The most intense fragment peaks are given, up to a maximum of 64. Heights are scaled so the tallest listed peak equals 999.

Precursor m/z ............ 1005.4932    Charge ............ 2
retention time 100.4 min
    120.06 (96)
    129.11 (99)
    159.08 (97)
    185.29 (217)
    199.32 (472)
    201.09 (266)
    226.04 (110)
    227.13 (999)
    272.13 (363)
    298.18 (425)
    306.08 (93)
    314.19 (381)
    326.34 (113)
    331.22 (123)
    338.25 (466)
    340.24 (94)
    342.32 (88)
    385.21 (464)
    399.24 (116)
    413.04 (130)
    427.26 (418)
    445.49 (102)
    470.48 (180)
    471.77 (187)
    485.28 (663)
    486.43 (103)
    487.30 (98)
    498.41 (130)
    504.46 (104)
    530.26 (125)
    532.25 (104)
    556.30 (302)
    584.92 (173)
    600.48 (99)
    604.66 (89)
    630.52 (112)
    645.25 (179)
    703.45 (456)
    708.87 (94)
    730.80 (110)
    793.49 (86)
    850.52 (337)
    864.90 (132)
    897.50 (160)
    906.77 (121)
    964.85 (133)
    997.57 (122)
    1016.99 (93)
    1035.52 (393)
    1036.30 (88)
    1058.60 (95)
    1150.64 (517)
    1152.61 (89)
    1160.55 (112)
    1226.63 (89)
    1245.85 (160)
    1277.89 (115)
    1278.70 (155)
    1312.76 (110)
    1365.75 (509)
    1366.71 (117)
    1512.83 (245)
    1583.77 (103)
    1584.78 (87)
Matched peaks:
immonium F	120.06
a2+	199.32
b2+	227.13
b3+	298.18
y2+	338.25
a4+	399.24
b4+	427.26
a5+	470.48
y3+	485.28
y3+ isotope	486.43
b5+	498.41
y4+	556.30
b6+	645.25
y5+	703.45
y6+	850.52
y8+	1035.52
y9+	1150.64
b11+	1160.55
y10+	1278.70
y11+	1365.75
y11+ isotope	1366.71
y12+	1512.83
y13+	1583.77
y13+ isotope	1584.78
Best match: ILAEAFSQDANFFAFYR
Probability: 99%
Lower-ranked matches: none
Modified residues: none
Chemical formula: C96H132N22O26
Precursor mass error: +1.8 ppm
Intensity explained: 57%
Backbone bonds with an ion: 13 of 16
Measured neutral mass: 2008.972 Da
Order taken from the database: A10-N11, Y16-R17

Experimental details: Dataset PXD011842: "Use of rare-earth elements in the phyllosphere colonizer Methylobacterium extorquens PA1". Sample: Methylorubrum extorquens PA1. Experimental condition: strain: PA1; material: bacterial cells. The peptides come from proteins digested with trypsin. Instrument = Orbitrap Fusion; fragmentation = HCD. Low-resolution MS/MS; allow 0.5 m/z on fragment masses.